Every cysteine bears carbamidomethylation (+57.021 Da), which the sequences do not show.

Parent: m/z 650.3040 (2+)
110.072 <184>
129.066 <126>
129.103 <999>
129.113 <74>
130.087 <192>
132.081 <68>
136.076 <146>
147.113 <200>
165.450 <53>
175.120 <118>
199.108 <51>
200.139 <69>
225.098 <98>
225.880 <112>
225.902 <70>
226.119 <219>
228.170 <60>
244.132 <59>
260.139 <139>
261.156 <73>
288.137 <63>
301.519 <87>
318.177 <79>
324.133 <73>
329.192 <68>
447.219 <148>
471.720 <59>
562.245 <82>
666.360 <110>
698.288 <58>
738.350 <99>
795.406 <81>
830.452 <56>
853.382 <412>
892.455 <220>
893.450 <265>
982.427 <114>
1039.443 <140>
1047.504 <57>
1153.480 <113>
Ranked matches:
#1 VGYRFDDEGNK (99%)
Modified residues: none; Mass error: +3.3 ppm; Bonds covered: 5 of 10; Neutral mass: 1298.593 Da
Fragment assignments:
a2	129.103
Imm-R	129.113
y1-NH3	130.087
Imm-Y	136.076
y1	147.113
y2-NH3	244.132
y2	261.156
y3	318.177
y4	447.219
y5	562.245
b6	738.350
b7	853.382
b8	982.427
b9	1039.443
b10	1153.480

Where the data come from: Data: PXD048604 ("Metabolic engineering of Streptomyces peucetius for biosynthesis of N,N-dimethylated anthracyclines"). Organism: Streptomyces peucetius subsp. caesius. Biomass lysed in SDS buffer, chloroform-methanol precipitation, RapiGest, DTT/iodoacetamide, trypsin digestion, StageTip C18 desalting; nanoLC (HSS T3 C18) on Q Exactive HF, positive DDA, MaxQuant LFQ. The digestion used trypsin. Note that the data were acquired on Q Exactive HF with HCD fragmentation.